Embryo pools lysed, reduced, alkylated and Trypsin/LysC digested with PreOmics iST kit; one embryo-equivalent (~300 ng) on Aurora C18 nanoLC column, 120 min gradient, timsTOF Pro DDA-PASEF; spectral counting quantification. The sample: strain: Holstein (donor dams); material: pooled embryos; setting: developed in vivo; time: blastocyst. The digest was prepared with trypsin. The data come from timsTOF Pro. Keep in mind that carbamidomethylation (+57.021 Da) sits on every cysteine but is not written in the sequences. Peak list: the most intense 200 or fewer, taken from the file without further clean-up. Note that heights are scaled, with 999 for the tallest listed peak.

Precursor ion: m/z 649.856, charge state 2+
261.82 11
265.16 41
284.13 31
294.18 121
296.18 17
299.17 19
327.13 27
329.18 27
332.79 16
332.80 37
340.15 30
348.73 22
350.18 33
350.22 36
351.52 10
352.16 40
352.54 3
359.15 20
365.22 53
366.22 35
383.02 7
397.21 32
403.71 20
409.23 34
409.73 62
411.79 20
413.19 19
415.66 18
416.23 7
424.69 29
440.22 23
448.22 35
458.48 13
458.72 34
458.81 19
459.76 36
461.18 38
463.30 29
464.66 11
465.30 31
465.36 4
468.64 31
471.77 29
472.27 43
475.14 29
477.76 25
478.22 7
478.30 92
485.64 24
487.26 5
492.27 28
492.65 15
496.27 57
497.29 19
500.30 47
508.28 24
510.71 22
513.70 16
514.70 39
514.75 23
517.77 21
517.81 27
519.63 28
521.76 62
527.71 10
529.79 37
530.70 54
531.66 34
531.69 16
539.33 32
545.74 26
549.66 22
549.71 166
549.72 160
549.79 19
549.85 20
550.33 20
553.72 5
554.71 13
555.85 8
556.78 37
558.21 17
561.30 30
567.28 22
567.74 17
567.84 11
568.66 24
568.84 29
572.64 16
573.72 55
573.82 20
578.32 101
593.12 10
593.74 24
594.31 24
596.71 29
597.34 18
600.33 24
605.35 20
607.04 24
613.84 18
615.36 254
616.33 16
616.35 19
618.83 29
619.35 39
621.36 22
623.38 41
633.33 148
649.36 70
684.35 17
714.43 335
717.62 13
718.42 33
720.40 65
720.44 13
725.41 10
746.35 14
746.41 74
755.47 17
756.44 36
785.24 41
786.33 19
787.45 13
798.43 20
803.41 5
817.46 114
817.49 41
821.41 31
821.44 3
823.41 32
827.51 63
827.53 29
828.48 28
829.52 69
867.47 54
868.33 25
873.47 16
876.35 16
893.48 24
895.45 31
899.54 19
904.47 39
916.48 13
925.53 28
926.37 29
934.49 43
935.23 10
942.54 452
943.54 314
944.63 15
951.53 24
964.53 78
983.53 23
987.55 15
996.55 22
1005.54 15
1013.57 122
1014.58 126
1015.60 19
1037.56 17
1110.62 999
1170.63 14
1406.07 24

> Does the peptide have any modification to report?
Negative.

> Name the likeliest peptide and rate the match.
TSPADLVHLAFK
Match confidence: very strong

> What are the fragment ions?
294.18 = y2, 350.22 = internal LVH, 365.22 = y3, 397.21 = internal PADL, 463.30 = internal LVHL, 471.77 = y8^2+, 478.30 = y4, 496.27 = internal PADLV, 567.28 = b6-H2O, 615.36 = y5, 633.33 = internal PADLVH, 684.35 = b7, 714.43 = y6, 803.41 = b8-H2O, 821.41 = b8, 827.51 = y7, 916.48 = b9-H2O, 934.49 = b9, 942.54 = y8, 943.54 = y8 M+1, 996.55 = y9-NH3, 1005.54 = b10, 1013.57 = y9, 1014.58 = y9 M+1, 1110.62 = y10

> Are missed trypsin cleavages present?
None.

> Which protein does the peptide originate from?
Tubulin-specific chaperone D (TBCD, Q28205), residues 101 to 112.

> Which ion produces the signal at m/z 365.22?
The peak at m/z 365.22 is the ion y3, which here means the last 3 residues (AFK), charge 1+.

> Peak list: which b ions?
b7, b8, b9 and b10.